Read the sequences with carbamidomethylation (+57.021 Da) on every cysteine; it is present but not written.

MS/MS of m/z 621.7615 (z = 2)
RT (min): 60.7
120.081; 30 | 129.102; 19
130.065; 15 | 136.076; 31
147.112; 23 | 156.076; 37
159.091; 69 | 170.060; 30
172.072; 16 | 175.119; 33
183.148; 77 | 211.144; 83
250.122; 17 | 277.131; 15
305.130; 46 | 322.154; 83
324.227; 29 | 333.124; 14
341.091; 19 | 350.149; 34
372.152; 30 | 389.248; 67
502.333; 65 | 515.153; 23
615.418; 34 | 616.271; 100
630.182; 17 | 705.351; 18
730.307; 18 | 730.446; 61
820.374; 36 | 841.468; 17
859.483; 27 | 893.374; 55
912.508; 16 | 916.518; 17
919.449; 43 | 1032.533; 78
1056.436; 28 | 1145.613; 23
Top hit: WYYNPFSEH
Reliability: confident
Modifications: none; Formula: C61H71N13O16; Calculated mass: 1241.5142 Da; Mass error: -4.6 ppm; Explained intensity: 34%; Cleavages seen: 6 of 8; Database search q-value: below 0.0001; From protein: Kunitz-type protease inhibitor 1 (SPINT1, O43278); Taxon: Homo sapiens; Neutral mass: 1241.508 Da
Identified fragments: y1 at 156.076; y3 at 372.152; y5 at 616.271; y6 at 730.307; y7 at 893.374; y8 at 1056.436; b2 at 350.149; a2 at 322.154; imm F at 120.081; imm Y at 136.076; imm W at 159.091

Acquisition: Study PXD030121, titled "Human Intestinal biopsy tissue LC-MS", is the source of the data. Sample from Homo sapiens. Conditions of this sample: material: colon biopsy tissue; clinical group: severe ulcerative colitis; treatment: none (no infliximab history). Protease for the digest: trypsin. Fragmentation was carried out by HCD, with Orbitrap Exploris 480 as the instrument.